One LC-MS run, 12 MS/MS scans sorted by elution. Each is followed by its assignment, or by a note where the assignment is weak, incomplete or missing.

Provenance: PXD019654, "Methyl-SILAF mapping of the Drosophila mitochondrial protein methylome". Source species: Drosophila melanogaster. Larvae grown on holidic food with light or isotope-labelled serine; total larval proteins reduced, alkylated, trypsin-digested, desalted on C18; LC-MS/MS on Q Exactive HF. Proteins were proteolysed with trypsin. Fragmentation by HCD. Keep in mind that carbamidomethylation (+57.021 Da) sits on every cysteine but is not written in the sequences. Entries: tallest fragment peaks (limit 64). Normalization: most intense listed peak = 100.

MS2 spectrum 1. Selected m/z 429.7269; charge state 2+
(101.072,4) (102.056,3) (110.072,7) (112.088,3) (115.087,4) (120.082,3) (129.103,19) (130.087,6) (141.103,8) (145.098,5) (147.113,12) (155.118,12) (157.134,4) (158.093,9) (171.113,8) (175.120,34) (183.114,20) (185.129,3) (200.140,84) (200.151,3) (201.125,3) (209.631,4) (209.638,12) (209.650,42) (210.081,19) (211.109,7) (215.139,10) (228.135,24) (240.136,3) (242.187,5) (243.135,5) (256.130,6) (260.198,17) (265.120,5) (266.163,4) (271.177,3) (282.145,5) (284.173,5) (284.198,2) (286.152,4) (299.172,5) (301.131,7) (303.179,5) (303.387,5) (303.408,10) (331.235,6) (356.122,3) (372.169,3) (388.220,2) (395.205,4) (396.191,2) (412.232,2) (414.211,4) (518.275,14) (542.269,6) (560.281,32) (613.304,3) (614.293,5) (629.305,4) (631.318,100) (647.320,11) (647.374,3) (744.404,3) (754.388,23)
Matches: {"NLAEQQR": 0.80}
Labelled peaks: 175.120 y1 | 303.179 y2 | 560.281 y4 | 631.318 y5 | 744.404 y6 | 228.135 b2 | 299.172 b3 | 158.093 y1-NH3 | 286.152 y2-NH3 | 414.211 y3-NH3 | 542.269 y4-H2O | 613.304 y5-H2O | 614.293 y5-NH3 | 211.109 b2-NH3 | 282.145 b3-NH3 | 200.140 a2 | 271.177 a3 | 157.134 internal LA-CO | 185.129 internal LA | 101.072 immonium Q | 102.056 immonium E | 112.088 immonium R-NH3

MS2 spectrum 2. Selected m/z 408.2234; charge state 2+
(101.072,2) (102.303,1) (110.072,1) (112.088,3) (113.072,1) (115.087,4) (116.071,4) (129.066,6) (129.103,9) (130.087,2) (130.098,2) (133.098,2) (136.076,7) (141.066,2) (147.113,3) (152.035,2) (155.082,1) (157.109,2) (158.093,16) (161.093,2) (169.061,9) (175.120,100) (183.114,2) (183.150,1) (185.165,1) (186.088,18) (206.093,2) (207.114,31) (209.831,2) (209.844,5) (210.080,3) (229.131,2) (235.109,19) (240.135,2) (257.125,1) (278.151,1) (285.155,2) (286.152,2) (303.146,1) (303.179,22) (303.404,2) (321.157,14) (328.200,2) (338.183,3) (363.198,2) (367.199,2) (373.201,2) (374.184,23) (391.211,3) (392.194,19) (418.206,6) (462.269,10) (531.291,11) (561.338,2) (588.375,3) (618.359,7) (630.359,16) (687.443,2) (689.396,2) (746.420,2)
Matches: {"GQVIDQR": 0.80}
Labelled peaks: 175.120 y1 | 303.179 y2 | 418.206 y3 | 531.291 y4 | 630.359 y5 | 186.088 b2 | 285.155 b3 | 157.109 y1-H2O | 286.152 y2-NH3 | 169.061 b2-NH3 | 158.093 a2 | 101.072 immonium Q | 112.088 immonium R-NH3

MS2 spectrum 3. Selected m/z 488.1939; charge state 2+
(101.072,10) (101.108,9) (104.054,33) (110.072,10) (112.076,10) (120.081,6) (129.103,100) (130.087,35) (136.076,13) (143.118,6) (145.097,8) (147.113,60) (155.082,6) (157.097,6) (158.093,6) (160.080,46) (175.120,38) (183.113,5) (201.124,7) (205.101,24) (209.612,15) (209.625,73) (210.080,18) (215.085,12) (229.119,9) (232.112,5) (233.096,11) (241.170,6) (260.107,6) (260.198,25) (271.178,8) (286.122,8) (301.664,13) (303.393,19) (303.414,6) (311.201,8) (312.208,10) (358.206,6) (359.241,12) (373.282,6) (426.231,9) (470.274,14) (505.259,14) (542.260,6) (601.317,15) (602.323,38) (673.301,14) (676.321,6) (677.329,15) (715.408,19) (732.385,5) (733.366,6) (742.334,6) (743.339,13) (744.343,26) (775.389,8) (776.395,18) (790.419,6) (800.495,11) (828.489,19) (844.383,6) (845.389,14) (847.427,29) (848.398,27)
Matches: unknown

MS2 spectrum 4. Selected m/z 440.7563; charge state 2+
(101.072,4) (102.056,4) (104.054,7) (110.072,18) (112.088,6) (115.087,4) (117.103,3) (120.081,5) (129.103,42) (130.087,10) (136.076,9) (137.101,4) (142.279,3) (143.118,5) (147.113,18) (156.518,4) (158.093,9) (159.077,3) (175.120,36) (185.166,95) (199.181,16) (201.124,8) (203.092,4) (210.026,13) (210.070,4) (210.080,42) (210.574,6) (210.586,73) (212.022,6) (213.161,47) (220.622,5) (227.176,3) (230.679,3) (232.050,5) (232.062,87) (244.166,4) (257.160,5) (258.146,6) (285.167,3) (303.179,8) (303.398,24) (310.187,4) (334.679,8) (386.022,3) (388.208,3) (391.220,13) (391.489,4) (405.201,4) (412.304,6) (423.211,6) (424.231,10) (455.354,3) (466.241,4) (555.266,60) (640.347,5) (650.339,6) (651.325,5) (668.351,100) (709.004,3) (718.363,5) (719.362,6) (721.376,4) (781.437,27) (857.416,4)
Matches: {"VLIDHQR": 0.85}
Modifications: none
Organism: Drosophila melanogaster
Labelled peaks: 175.120 y1 | 303.179 y2 | 555.266 y4 | 668.351 y5 | 334.679 y5²⁺ | 781.437 y6 | 391.220 y6²⁺ | 213.161 b2 | 158.093 y1-NH3 | 285.167 y2-H2O | 423.211 y3-NH3 | 650.339 y5-H2O | 651.325 y5-NH3 | 185.166 a2 | 199.181 internal LI-CO | 227.176 internal LI | 101.072 immonium Q | 110.072 immonium H | 112.088 immonium R-NH3

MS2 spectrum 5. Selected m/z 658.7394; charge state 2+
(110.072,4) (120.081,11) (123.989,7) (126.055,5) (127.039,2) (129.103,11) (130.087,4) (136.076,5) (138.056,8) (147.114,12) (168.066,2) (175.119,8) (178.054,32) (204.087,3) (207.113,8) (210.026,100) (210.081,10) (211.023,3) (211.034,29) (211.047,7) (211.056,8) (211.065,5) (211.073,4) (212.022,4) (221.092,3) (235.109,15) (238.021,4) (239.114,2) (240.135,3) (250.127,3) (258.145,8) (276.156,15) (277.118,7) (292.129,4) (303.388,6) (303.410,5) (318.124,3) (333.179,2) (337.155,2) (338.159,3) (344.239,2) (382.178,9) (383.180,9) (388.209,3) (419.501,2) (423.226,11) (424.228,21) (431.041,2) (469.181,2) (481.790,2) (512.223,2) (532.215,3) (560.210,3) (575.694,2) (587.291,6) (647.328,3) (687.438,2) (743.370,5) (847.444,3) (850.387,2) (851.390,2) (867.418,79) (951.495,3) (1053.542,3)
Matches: none found

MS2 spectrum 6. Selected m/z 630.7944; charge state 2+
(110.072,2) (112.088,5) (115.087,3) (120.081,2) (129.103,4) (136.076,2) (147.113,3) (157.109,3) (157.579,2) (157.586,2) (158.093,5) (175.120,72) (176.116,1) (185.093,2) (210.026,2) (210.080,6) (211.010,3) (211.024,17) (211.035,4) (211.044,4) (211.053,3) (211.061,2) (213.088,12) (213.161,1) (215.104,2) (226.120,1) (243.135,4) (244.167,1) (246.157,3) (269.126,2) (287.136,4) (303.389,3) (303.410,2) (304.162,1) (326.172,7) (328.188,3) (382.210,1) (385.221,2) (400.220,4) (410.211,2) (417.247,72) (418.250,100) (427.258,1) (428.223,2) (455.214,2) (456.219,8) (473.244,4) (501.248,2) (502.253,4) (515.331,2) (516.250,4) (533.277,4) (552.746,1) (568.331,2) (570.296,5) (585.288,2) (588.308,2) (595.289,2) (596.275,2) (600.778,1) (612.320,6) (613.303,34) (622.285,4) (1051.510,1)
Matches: no reliable match

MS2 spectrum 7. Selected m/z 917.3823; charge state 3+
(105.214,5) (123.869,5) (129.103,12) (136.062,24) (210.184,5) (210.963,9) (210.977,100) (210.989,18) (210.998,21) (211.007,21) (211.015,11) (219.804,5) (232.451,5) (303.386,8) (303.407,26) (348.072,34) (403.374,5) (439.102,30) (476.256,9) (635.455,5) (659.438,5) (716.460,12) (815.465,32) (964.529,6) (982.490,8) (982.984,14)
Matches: unknown

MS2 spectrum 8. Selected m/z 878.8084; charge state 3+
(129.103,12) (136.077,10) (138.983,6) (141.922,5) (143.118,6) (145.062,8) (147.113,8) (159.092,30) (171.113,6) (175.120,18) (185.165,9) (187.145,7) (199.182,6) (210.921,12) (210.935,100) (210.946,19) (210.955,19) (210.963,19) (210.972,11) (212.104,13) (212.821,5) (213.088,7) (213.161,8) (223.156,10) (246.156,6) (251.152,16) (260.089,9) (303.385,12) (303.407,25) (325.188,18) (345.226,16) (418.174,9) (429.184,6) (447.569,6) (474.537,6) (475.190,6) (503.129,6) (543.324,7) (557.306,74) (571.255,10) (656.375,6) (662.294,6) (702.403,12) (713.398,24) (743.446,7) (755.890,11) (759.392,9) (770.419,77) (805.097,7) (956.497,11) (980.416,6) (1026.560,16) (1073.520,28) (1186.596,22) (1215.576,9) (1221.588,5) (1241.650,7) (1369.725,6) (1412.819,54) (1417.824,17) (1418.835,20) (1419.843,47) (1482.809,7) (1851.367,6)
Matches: no reliable match

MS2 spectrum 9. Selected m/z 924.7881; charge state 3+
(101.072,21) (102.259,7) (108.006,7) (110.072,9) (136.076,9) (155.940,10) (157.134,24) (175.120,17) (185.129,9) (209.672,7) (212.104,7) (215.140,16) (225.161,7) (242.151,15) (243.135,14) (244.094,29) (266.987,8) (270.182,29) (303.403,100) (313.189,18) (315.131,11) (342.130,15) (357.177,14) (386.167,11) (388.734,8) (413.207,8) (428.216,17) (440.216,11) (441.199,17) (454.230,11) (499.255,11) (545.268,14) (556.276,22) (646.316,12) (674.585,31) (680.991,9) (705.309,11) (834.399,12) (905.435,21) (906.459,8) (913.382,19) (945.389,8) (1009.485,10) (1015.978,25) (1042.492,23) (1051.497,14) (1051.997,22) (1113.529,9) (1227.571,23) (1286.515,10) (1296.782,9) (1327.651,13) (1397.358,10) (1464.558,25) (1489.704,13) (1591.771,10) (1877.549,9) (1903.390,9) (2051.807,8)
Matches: unassigned

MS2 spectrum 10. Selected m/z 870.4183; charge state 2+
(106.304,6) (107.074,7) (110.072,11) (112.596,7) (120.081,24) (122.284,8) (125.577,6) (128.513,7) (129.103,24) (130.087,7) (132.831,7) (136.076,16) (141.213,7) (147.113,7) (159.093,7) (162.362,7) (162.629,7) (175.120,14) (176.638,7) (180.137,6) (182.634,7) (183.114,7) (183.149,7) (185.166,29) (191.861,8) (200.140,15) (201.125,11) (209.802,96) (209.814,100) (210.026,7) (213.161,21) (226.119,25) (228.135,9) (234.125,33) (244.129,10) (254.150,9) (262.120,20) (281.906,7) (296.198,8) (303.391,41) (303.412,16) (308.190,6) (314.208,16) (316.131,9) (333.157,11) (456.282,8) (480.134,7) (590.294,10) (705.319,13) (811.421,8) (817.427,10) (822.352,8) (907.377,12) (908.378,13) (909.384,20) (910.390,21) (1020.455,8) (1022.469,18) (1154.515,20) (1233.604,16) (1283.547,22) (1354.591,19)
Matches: not identified

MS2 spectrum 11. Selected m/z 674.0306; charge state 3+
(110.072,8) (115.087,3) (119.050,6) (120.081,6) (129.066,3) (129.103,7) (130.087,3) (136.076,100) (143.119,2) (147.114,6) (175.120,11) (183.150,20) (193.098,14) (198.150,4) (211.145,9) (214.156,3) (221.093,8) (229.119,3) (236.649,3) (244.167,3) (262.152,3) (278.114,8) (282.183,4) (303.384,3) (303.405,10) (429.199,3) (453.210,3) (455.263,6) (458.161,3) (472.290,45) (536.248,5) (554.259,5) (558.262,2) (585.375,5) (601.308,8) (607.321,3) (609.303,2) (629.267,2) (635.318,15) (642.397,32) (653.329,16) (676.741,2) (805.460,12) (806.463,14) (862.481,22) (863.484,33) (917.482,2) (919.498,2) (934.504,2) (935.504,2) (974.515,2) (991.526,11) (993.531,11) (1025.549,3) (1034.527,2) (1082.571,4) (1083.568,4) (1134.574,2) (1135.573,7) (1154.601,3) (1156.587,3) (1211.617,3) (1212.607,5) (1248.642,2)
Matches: unassigned

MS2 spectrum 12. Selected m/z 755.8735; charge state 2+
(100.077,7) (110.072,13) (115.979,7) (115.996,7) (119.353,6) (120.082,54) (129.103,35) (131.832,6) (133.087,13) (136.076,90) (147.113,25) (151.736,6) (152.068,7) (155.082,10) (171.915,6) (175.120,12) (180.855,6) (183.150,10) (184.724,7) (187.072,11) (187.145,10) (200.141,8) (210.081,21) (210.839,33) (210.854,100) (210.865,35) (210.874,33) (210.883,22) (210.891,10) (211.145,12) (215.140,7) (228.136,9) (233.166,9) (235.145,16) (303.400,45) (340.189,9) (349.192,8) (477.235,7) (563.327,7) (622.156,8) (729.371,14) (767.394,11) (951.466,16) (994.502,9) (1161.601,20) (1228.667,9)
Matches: {"GEYPLECVLTMAK": 0.80}
Labelled peaks: 147.113 y1 | 349.192 y3 | 563.327 y5 | 951.466 y8 | 1161.601 y10 | 187.072 b2 | 129.103 y1-H2O | 200.141 y2-H2O | 340.189 internal PLE | 136.076 immonium Y